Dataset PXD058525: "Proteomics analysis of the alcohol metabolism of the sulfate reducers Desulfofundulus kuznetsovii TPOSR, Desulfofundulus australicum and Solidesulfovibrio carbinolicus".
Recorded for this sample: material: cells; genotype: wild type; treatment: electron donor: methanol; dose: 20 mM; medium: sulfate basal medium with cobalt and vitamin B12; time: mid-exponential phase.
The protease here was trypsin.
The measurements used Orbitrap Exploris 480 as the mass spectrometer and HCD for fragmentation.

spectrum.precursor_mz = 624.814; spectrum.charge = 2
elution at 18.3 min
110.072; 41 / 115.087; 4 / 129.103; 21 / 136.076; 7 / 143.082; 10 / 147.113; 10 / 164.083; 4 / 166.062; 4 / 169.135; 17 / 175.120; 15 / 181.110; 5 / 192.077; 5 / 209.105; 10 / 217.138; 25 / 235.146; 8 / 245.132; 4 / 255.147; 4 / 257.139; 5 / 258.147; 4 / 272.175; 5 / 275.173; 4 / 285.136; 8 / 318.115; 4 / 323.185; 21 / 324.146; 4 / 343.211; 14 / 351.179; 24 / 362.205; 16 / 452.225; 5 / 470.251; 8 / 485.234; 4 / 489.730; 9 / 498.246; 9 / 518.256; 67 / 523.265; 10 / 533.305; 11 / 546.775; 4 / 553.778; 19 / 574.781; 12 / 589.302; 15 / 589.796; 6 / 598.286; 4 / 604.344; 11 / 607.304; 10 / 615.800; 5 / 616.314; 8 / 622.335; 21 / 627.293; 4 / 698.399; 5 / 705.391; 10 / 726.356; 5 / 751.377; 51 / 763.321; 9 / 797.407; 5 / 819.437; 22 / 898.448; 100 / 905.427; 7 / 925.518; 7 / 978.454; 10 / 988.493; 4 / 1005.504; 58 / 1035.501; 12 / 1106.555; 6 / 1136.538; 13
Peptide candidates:
1) AAAHFEVANYR: near certain
Modifications: none | Elemental formula: C56H81N17O16 | Intensity explained: 56% | Cleavages seen: 9 of 10 | Measured neutral mass: 1247.613 Da | Order not shown by the fragments: N9-Y10
Marked peaks: imm H (110.072), a2 (115.087), imm Y (136.076), b2 (143.082), y1 (175.120), int. AH-CO (181.110), int. AH (209.105), int. HF-CO (257.139), int. HF (285.136), a4 (323.185), b4 (351.179), y3 (452.225), a5 (470.251), b5 (498.246), y8^2 (518.256), y4 (523.265), y9^2 (553.778), y10^2 (589.302), p-H2O^2 (615.800), y5 (622.335), b6 (627.293), b7 (726.356), y6 (751.377), b8 (797.407), y7 (898.448), y8 (1035.501), y9 (1106.555)